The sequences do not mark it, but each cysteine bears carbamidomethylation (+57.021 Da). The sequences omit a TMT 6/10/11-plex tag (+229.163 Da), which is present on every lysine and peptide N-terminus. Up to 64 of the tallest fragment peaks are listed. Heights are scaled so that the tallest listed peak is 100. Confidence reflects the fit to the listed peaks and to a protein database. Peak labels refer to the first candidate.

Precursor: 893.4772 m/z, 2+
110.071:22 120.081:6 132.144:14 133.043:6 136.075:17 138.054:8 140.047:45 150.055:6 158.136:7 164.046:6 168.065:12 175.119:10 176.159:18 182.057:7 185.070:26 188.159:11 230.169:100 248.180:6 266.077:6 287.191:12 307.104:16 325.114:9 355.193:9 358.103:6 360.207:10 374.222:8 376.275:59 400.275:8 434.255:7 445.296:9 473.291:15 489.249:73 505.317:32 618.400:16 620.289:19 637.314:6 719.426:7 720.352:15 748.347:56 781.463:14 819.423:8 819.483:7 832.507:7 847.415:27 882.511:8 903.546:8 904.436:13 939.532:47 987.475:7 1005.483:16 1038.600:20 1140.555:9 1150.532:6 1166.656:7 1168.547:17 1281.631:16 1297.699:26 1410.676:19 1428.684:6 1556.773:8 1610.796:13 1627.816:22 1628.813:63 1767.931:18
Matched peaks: {"y1": 376.275, "y2": 505.317, "y3": 618.400, "y4": 781.463, "y5": 882.511, "y6": 939.532, "y7": 1038.600, "y8": 1166.656, "y9": 1297.699, "b1": 287.191, "b2": 374.222, "b3": 489.249, "b4": 620.289, "b5": 748.347, "b6": 847.415, "b7": 904.436, "b8": 1005.483, "b9": 1168.547, "b10": 1281.631, "b11": 1410.676, "b8-H2O": 987.475, "b9-H2O": 1150.532, "a5": 720.352, "a6": 819.423, "a9": 1140.555, "imm(Y)": 136.075, "cleaved tag": 230.169}
Candidates: {"GSDMQVGTYIEK": "99%"}
Chemical formula: C72[13C]8H130N16[15N]2O25S
Calculated monoisotopic mass: 1784.9384 Da
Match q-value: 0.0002
Protein match: NADH-ubiquinone oxidoreductase 75 kDa subunit, mitochondrial (NEMVEDRAFT_v1g226219, A7RI03)
Neutral mass: 1784.940 Da
Order not fixed by the main ion series: none

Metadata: The sample was prepared from Nematostella vectensis. Sample details: material: decellularized mesoglea (extracellular matrix). Protein cleavage by trypsin. The spectra were recorded on Q Exactive.